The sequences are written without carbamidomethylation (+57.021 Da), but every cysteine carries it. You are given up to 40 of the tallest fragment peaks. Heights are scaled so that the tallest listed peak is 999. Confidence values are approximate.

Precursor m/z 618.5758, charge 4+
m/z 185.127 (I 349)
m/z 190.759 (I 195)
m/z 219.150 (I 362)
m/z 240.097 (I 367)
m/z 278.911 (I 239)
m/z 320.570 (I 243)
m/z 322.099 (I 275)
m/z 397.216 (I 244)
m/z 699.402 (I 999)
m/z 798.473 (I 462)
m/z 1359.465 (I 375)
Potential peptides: {"VFDWIEANLSEQQIVSNTLVR[Label:13C(6)15N(4)]": 0.60}
Precursor neutral mass: 2470.274 Da
Assignments: 185.127 y1 +R[Label:13C(6)15N(4)], 699.402 y6, 798.473 y7 +V, 219.150 a2

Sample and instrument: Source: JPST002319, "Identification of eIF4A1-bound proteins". The sample under study is from Homo sapiens. Protease for the digest: trypsin. The experiment used Q Exactive as its mass spectrometer.